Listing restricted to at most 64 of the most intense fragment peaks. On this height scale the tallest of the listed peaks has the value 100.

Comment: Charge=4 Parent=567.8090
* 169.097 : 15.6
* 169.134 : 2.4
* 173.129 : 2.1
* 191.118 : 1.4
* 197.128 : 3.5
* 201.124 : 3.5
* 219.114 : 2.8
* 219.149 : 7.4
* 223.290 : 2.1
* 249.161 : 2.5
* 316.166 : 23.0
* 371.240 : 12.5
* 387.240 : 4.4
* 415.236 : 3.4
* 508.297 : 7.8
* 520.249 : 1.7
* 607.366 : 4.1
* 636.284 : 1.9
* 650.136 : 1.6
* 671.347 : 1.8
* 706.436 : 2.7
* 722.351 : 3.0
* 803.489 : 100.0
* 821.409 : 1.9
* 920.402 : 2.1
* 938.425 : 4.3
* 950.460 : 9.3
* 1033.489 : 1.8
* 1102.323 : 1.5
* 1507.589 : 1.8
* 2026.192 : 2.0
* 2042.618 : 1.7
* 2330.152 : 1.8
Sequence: LSTPHGEVETPAFVPVVHPVR [fairly high]
Calculated monoisotopic mass: 2267.2063 Da; Precursor mass error: +0.3 ppm; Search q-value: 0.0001; Protein's organism: Nitrososphaera viennensis; Observed mass: 2267.207 Da
Annotated peaks:
* 169.097 : 15.6 (int. PA)
* 169.134 : 2.4 (int. VP-CO)
* 173.129 : 2.1 (a(2))
* 191.118 : 1.4 (int. AF-CO)
* 197.128 : 3.5 (int. VP)
* 201.124 : 3.5 (b(2))
* 219.114 : 2.8 (int. AF)
* 219.149 : 7.4 (?)
* 223.290 : 2.1 (?)
* 249.161 : 2.5 (?)
* 316.166 : 23.0 (int. PAF)
* 371.240 : 12.5 (y(3))
* 387.240 : 4.4 (?)
* 415.236 : 3.4 (int. PAFV)
* 508.297 : 7.8 (y(4))
* 520.249 : 1.7 (int. PHGEV)
* 607.366 : 4.1 (y(5))
* 636.284 : 1.9 (?)
* 650.136 : 1.6 (?)
* 671.347 : 1.8 (?)
* 706.436 : 2.7 (y(6))
* 722.351 : 3.0 (b(7))
* 803.489 : 100.0 (y(7))
* 821.409 : 1.9 (b(8))
* 920.402 : 2.1 (?)
* 938.425 : 4.3 (?)
* 950.460 : 9.3 (b(9))
* 1033.489 : 1.8 (b(10)-H2O)
* 1102.323 : 1.5 (?)
* 1507.589 : 1.8 (?)
* 2026.192 : 2.0 (?)
* 2042.618 : 1.7 (?)
* 2330.152 : 1.8 (?)

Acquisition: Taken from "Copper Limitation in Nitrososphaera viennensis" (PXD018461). Sampled organism(s): Nitrososphaera viennensis EN76. The sample: strain: EN76; material: cells; treatment: copper limitation (TETA chelator); time: 13 days; extract: TRIzol protein extract. The proteins underwent trypsin digestion. The peptides were measured on Q Exactive Plus. The peak lists were processed by MaxQuant, which moves fragments of known charge to their 1+ m/z.